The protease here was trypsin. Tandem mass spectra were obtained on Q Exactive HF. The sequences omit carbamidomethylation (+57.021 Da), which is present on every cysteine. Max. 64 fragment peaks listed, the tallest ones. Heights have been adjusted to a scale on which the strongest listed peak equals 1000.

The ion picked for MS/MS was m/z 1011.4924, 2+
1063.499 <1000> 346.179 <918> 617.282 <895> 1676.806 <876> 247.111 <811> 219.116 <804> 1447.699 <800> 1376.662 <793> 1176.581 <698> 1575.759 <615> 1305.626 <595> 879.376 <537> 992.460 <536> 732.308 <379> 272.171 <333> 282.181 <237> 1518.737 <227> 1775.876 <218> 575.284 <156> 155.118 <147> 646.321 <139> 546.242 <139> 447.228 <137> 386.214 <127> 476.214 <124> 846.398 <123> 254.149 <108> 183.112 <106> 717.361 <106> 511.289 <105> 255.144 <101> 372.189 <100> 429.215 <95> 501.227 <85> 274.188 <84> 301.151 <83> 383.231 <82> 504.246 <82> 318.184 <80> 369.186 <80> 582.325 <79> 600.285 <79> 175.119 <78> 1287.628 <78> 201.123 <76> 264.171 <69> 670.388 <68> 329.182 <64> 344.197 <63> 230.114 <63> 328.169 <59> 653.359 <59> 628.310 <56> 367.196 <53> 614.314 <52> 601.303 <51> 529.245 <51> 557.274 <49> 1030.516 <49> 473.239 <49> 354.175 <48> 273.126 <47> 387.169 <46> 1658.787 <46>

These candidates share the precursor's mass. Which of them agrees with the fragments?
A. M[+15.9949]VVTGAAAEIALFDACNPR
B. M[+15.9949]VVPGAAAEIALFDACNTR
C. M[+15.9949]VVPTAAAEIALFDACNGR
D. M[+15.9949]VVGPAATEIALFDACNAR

Answer: A, M[+15.9949]VVTGAAAEIALFDACNPR. Matched fragment ions of the b and y series: 26 for A, 5 for B, 5 for C and 5 for D.

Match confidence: almost certain, 99%
Peak assignments: 175.119 is y(1), 183.112 is b(2)-CH4SO, 201.123 is int. VT, 219.116 is a(2), 230.114 is int. TGA, 247.111 is b(2), 255.144 is y(2)-NH3, 272.171 is y(2), 282.181 is b(3)-CH4SO, 301.151 is int. TGAA, 318.184 is a(3), 328.169 is b(3)-H2O, 329.182 is int. VTGA, 346.179 is b(3), 369.186 is y(3)-NH3, 383.231 is b(4)-CH4SO, 386.214 is y(3), 429.215 is b(4)-H2O, 447.228 is b(4), 504.246 is b(5), 511.289 is b(6)-CH4SO, 546.242 is y(4), 557.274 is b(6)-H2O, 575.284 is b(6), 582.325 is b(7)-CH4SO, 617.282 is y(5), 628.310 is b(7)-H2O, 646.321 is b(7), 653.359 is b(8)-CH4SO, 717.361 is b(8), 732.308 is y(6), 846.398 is b(9), 879.376 is y(7), 992.460 is y(8), 1030.516 is b(11), 1063.499 is y(9), 1176.581 is y(10), 1305.626 is y(11), 1376.662 is y(12), 1447.699 is y(13), 1518.737 is y(14), 1575.759 is y(15), 1658.787 is y(16)-H2O, 1676.806 is y(16), 1775.876 is y(17)